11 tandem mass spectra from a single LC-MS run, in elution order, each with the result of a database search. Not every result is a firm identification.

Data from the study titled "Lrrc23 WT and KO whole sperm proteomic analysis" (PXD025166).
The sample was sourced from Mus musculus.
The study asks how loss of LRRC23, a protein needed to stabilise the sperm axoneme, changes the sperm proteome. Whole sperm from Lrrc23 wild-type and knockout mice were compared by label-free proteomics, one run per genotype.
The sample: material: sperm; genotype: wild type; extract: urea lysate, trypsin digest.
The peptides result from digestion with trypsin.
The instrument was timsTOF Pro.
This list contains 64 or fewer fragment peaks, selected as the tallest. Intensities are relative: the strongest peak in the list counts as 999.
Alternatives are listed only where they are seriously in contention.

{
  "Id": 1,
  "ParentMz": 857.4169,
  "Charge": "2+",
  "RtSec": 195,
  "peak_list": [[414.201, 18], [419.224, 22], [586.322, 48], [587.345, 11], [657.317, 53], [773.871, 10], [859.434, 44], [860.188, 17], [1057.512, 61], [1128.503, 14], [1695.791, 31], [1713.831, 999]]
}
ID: PAASDSKPSSAEPAPSSK [toss-up, 60%]
What each peak is: 586.322 (y6) | 1057.512 (y11) | 657.317 (b7) | 1128.503 (b12) | 1713.831 (prec)

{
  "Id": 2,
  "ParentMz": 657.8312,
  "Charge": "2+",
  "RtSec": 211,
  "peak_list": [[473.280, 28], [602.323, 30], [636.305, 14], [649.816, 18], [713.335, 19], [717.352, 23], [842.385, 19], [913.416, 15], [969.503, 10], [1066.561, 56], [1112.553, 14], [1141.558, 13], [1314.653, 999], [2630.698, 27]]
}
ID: C(cam)APIRDEAVQR [very likely, 90%]
What each peak is: 473.280 (y4) | 602.323 (y5) | 717.352 (y6) | 713.335 (b6) | 842.385 (b7) | 913.416 (b8) | 969.503 (y8-NH3) | 1066.561 (y9-NH3) | 1314.653 (prec)

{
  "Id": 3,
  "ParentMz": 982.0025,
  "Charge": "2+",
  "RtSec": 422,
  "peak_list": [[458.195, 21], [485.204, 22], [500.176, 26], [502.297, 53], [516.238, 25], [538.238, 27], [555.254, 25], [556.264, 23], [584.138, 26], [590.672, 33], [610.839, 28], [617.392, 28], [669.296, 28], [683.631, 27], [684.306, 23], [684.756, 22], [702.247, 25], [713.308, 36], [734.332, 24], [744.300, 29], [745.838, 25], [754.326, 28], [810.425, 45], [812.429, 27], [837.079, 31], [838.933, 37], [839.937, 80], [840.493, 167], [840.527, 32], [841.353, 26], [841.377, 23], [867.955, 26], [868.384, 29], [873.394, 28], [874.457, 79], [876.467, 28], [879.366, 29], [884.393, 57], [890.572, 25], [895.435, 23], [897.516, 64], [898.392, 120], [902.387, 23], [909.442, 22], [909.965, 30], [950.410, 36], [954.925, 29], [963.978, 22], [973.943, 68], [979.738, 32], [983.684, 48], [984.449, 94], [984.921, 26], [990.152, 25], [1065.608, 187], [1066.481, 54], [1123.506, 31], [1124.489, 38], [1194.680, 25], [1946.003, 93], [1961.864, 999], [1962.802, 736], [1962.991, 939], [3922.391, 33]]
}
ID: (cam)-ASAGPGGGGTQPQPQLNQLK [toss-up, 40%]
What each peak is: 502.297 (y4) | 840.493 (y7) | 1065.608 (y9) | 810.425 (y16++) | 838.933 (y17++) | 874.457 (y18++) | 555.254 (b7) | 669.296 (b9) | 898.392 (b11) | 1123.506 (b13) | 1962.991 (prec)

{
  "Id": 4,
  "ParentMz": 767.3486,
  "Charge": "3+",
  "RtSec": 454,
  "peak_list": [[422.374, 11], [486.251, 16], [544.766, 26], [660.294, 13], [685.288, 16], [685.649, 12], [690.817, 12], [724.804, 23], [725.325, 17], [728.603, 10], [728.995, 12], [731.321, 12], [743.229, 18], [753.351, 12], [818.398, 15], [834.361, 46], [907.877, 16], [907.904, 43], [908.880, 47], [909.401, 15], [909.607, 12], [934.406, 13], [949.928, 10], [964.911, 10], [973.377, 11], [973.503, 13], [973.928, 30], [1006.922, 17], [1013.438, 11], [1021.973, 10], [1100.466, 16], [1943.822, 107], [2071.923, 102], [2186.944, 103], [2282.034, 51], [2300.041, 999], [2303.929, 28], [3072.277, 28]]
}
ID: LDKEFYED(cam)DDRAEAEEIR [long shot, 15%]; or LDKEFYE(cam)DDDRAEAEEIR [long shot, 10%]; or LDKEFYEDD(cam)DRAEAEEIR [long shot, 10%]
The fragments leave the site open.
What each peak is (first sequence): 973.503 (y8) | 544.766 (y9++) | 834.361 (y13++) | 907.904 (y14++) | 1943.822 (y15) | 2071.923 (y16) | 2186.944 (y17) | 486.251 (b4) | 1006.922 (b16++) | 2300.041 (prec)

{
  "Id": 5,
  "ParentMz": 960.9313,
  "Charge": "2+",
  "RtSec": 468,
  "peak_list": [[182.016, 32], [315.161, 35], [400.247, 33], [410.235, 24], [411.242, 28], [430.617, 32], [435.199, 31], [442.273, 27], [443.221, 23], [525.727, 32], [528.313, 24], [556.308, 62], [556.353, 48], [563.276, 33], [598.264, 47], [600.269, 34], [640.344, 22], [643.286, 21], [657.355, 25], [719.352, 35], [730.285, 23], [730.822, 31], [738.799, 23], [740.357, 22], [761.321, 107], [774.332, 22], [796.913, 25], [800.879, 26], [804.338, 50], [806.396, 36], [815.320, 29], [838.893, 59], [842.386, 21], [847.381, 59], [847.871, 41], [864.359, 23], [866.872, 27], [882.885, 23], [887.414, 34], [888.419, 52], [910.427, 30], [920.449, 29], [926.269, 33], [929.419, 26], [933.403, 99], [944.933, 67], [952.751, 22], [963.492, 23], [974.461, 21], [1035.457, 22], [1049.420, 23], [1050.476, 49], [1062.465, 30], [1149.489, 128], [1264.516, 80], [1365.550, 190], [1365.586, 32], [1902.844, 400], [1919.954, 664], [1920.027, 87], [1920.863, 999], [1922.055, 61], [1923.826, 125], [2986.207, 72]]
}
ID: unassigned

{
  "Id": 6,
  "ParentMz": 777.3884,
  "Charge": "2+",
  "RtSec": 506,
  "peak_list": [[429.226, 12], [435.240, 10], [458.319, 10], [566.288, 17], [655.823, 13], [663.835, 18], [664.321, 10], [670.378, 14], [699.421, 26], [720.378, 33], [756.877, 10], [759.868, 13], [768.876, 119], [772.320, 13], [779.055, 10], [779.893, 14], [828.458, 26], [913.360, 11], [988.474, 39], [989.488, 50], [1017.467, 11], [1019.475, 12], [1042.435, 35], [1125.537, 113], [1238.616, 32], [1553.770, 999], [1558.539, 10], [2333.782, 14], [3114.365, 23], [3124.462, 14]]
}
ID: DTVIHC(cam)EGEPIKR [very likely, 90%]
What each peak is: 699.421 (y6) | 828.458 (y7) | 988.474 (y8) | 1125.537 (y9) | 1238.616 (y10) | 429.226 (b4) | 566.288 (b5) | 768.876 (prec-NH3++)

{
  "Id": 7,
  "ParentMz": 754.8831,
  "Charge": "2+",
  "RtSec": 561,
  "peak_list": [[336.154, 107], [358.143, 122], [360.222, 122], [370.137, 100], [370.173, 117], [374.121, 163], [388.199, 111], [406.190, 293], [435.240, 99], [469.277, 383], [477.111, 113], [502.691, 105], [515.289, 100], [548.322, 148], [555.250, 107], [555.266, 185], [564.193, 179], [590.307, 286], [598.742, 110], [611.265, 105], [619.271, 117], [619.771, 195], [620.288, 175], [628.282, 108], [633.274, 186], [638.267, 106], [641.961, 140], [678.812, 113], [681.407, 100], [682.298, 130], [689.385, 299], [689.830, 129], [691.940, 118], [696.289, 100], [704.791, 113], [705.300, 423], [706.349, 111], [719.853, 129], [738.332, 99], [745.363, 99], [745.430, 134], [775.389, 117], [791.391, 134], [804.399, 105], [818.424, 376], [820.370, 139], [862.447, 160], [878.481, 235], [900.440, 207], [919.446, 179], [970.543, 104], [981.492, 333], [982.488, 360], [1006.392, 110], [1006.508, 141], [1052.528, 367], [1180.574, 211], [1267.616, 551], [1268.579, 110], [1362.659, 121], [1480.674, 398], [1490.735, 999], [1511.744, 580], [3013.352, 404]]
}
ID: QISQAYEVLAD(cam)SK [likely, 70%]
What each peak is: 406.190 (y3) | 590.307 (y5) | 689.385 (y6) | 818.424 (y7) | 981.492 (y8) | 1052.528 (y9) | 1180.574 (y10) | 1267.616 (y11) | 820.370 (b7) | 919.446 (b8) | 1362.659 (b12) | 982.488 (y8 isotope)

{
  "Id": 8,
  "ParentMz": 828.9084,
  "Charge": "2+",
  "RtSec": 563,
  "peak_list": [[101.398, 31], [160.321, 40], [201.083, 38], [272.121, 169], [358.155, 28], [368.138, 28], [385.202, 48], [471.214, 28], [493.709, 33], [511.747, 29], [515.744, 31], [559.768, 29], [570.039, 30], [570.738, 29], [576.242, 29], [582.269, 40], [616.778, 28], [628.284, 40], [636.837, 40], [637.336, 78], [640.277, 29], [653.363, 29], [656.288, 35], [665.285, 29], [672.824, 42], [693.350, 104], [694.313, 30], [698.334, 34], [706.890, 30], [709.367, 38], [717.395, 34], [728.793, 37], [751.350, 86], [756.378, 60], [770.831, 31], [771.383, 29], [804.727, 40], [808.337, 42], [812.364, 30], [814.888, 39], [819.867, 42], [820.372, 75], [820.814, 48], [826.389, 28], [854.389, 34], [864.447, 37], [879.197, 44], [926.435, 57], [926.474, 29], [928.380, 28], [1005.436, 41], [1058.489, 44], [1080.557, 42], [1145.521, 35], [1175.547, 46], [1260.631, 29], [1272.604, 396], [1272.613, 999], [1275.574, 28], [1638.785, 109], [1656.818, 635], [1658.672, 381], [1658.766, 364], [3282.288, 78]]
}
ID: EAAIPGLNE(cam)DEVASGK [long shot, 10%]; or EAAIPGLNED(cam)EVASGK [long shot, 10%]; or EAAIPGLNEDE(cam)VASGK [long shot, 10%]
The fragments leave the site open.
What each peak is (first sequence): 1005.436 (y9) | 559.768 (y10++) | 1175.547 (y11) | 1272.604 (y12) | 693.350 (y13++) | 201.083 (b2) | 272.121 (b3) | 385.202 (b4) | 628.284 (y12-NH3++)

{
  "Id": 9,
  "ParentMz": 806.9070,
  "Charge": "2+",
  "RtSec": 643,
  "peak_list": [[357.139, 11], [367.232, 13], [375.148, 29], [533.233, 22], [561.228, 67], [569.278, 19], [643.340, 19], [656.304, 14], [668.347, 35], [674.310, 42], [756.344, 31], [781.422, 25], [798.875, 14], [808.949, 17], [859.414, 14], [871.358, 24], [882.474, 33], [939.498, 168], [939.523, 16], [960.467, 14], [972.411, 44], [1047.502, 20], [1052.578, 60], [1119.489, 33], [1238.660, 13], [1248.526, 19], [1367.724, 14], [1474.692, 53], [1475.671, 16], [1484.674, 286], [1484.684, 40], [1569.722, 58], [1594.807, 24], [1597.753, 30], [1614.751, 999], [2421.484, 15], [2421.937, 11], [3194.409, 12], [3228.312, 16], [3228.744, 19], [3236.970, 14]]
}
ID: (cam)-TSEWIGTIVEQHR [toss-up, 50%]; or (cam)-TSEWIGTLVEQHR [long shot, 15%]; or TSE(cam)WIGTIVEQHR [long shot, 10%]
What each peak is (first sequence): 569.278 (y4) | 668.347 (y5) | 781.422 (y6) | 882.474 (y7) | 939.498 (y8) | 1052.578 (y9) | 1238.660 (y10) | 375.148 (b3) | 561.228 (b4) | 674.310 (b5) | 357.139 (b3-H2O) | 656.304 (b5-H2O) | 533.233 (a4)

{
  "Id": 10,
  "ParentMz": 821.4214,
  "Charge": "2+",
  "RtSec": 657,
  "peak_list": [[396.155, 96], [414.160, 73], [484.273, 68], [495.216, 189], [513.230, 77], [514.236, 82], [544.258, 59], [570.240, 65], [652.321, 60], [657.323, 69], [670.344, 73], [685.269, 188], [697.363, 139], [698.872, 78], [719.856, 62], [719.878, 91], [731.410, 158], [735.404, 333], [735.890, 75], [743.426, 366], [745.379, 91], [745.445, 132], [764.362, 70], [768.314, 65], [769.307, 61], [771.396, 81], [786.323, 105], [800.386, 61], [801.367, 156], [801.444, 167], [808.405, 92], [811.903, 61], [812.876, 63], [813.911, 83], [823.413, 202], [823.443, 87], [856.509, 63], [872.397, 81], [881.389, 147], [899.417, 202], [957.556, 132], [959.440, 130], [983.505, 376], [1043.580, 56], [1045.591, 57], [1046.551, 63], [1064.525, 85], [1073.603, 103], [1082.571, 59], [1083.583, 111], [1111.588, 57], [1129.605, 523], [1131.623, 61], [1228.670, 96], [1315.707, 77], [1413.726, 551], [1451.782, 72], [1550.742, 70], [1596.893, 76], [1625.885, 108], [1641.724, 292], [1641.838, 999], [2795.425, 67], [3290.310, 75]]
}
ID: (cam)-DPGSVGDTIPSAELVK [long shot, 25%]; or D(cam)PGSVGDTIPSAELVK [long shot, 15%]
The fragments leave the site open.
What each peak is (first sequence): 743.426 (y7) | 856.509 (y8) | 957.556 (y9) | 1129.605 (y11) | 1228.670 (y12) | 1315.707 (y13) | 414.160 (b4) | 513.230 (b5) | 685.269 (b7) | 786.323 (b8) | 899.417 (b9) | 1111.588 (y11-H2O) | 1451.782 (y15-H2O) | 396.155 (b4-H2O) | 495.216 (b5-H2O) | 768.314 (b8-H2O) | 881.389 (b9-H2O)

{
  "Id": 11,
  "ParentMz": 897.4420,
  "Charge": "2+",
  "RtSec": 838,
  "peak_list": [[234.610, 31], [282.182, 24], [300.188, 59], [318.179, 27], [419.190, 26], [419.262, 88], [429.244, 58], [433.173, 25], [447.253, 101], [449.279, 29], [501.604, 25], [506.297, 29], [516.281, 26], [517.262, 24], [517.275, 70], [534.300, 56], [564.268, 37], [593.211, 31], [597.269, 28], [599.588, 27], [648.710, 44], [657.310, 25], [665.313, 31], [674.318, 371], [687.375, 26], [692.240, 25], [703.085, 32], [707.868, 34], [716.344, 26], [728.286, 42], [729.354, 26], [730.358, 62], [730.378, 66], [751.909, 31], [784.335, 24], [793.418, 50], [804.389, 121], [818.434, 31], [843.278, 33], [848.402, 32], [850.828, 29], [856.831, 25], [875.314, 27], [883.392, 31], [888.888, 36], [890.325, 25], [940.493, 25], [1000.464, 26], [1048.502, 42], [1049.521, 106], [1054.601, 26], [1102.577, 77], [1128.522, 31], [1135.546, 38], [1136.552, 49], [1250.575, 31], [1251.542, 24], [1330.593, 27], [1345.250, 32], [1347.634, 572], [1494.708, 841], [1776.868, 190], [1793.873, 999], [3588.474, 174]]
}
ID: VSIFPDSGNFNVDNIR [near certain, 99%]
What each peak is: 517.275 (y4) | 730.378 (y6) | 1048.502 (y9) | 1135.546 (y10) | 1250.575 (y11) | 1347.634 (y12) | 674.318 (y12++) | 1494.708 (y13) | 804.389 (y14++) | 300.188 (b3) | 447.253 (b4) | 1330.593 (y12-NH3) | 665.313 (y12-H2O++) | 282.182 (b3-H2O) | 429.244 (b4-H2O) | 419.262 (a4) | 1793.873 (prec) | 1136.552 (y10 isotope)